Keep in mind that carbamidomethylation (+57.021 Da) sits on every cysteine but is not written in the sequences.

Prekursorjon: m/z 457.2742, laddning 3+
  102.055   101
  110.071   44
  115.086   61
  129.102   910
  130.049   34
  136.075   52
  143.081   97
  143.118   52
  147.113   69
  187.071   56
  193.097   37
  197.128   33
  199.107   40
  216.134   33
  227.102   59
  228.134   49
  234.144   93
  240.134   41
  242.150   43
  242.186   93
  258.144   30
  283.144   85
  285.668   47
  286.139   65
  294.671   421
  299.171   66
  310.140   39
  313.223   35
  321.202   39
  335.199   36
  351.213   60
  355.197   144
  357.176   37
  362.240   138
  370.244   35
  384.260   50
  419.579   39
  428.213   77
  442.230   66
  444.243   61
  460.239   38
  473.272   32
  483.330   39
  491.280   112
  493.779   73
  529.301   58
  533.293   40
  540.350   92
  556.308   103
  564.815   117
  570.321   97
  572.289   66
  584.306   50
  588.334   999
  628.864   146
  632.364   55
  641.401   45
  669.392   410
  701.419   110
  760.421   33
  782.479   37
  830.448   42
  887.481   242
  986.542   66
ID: LKAAVGELPEKSK, very high
Calculated mass: 1368.7977 Da | Precursor mass error: +2.3 ppm | Measured neutral mass: 1368.801 Da | Stretches of unproven order: none
Fragment matches: y1 (147.11), y2 (234.14), y3 (362.24), y4 (491.28), y5 (588.33), y5(2+) (294.67), y6 (701.42), y6(2+) (351.21), y8 (887.48), y8(2+) (444.24), y9 (986.54), y9(2+) (493.78), y10(2+) (529.30), y11(2+) (564.82), y12(2+) (628.86), y12(3+) (419.58), b2 (242.19), b3 (313.22), b4 (384.26), b5 (483.33), b6 (540.35), b7 (669.39), b7(2+) (335.20), b8 (782.48), y1-18 (129.10), y2-18 (216.13), y4-18 (473.27), y5-18 (570.32), y5-18(2+) (285.67), y11-17(2+) (556.31), a7 (641.40), AA-28 internal (115.09), AA internal (143.08), GE internal (187.07), PE-28 internal (199.11), PE internal (227.10), AVG internal (228.13), EK-18 internal (240.13), AAV internal (242.15), EK internal (258.14), VGE internal (286.14), AAVG internal (299.17), PEK internal (355.20), AVGE internal (357.18), KAAV internal (370.24), PEKS internal (442.23), imm E (102.06)

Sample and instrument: Origin (species): Homo sapiens. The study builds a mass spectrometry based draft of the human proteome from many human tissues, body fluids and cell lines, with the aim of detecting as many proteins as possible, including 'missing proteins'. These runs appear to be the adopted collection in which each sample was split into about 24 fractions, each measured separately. Precursor fragmentation: HCD.